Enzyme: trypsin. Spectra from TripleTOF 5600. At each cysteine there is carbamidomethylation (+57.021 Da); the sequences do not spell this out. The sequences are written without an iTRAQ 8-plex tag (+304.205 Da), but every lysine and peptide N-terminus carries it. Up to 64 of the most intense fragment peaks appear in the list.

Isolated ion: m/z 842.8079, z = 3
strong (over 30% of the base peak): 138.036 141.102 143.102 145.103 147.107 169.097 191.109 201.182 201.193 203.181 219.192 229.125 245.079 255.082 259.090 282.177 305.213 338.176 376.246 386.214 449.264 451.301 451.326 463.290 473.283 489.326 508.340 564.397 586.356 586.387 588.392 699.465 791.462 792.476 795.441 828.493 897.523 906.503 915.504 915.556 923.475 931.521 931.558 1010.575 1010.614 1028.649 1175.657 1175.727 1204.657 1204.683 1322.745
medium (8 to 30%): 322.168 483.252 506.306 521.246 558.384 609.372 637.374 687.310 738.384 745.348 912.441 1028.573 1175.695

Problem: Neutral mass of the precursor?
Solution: It comes to 2525.402 Da, via (m/z − 1.00728) × 3.

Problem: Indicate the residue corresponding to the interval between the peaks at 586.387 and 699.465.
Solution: The distance between the peaks is 113.078, which fits the residue mass of leucine or isoleucine (L/I), 113.084.

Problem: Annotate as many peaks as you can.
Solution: 305.213 whole tag | 451.326 y1+ | 508.340 y2+ | 558.384 a3+ | 586.387 b3+ | 699.465 b4+ | 795.441 y5+ | 897.523 b6-H2O+ | 915.556 b6+ | 1010.614 b7-H2O+ | 1028.649 b7+ | 1175.695 b8+ | 1204.683 y9+ | 1322.745 b9+

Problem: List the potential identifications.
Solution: PALIESLFFPALQGETGK, secure

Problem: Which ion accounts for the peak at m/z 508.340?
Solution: The peak at m/z 508.340 belongs to y2+, i.e. the last 2 residues (GK), charge 1+.

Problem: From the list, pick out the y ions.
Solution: y1, y2, y5 and y9.

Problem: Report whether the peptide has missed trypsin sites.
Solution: No missed cleavages.